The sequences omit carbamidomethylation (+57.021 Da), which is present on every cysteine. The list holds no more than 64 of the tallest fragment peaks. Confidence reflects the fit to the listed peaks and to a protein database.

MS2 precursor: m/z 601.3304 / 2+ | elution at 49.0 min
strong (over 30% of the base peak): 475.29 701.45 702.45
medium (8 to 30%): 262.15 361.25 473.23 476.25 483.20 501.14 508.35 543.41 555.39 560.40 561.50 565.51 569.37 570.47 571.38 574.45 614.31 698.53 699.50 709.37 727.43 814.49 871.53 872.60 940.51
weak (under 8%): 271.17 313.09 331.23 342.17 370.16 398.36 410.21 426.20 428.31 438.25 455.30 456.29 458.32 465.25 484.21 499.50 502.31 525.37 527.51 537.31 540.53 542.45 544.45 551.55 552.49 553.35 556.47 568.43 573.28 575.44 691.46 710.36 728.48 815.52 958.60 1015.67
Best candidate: ADGSGLLINVSR - very strong, 99%
Elemental formula: C50H88N16O18
Calculated mass: 1200.6463 Da
Share of listed intensity explained: 66%
Cleavages seen: 9 of 11
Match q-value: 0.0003
Measured neutral mass: 1200.646 Da
Order not fixed by the main ion series: A1-D2, S11-R12
Interpreted peaks: 262.15 y_2 | 361.25 y_3 | 475.29 y_4 | 701.45 y_6 | 814.49 y_7 | 871.53 y_8 | 958.60 y_9 | 1015.67 y_10 | 508.35 y_10++ | 331.23 b_4 | 501.14 b_6 | 614.31 b_7 | 727.43 b_8 | 940.51 b_10 | 458.32 y_4-NH3 | 571.38 y_5-NH3 | 313.09 b_4-H2O | 370.16 b_5-H2O | 483.20 b_6-H2O | 709.37 b_8-H2O | 473.23 a_6 | 476.25 y_4 iso1 | 484.21 b_6-H2O iso1 | 502.31 b_6 iso1 | 702.45 y_6 iso1 | 710.36 b_8-H2O iso1 | 728.48 b_8 iso1 | 815.52 y_7 iso1 | 872.60 y_8 iso1

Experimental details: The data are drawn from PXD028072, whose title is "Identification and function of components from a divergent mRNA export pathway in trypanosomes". Derived from Trypanosoma cruzi Dm28c. Recorded for this sample: strain: Dm28c; treatment: pull-down bait TcSub2. Digest: trypsin. The experiment used LTQ Orbitrap XL ETD as its mass spectrometer. The fragment scans are low resolution (about ±0.5 m/z).